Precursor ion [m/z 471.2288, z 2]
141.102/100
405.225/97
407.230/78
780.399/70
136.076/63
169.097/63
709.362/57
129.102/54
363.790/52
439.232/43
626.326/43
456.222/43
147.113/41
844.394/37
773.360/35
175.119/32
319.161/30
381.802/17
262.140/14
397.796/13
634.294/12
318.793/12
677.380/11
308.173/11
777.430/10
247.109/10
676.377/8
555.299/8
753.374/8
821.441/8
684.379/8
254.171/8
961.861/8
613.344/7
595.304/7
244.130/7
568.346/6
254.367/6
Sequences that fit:
1. PAM(+15.99)GIHGDK	0.99
Modified residues: oxidation on M3
Formula: C39H64N12O13S
Mass error: -0.6 ppm
Backbone bonds with an ion: 7 of 8
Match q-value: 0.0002
Organism: Homo sapiens
Measured neutral mass: 940.443 Da
Interpreted peaks:
y1-H2O 129.102
a2 141.102
y1 147.113
b2 169.097
y2-H2O 244.130
y2 262.140
internal GIH 308.173
y3 319.161
prec-CH4SO 2+ 439.232
y4 456.222
y6 626.326
y7-CH4SO 709.362
y7 773.360
y8-CH4SO 780.399
y8 844.394

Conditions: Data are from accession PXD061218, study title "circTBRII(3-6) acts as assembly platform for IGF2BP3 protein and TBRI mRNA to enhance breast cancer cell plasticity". Biological source: Homo sapiens. The proteins were cleaved with trypsin. Spectra were acquired by HCD fragmentation; the instrument was Orbitrap Exploris 480.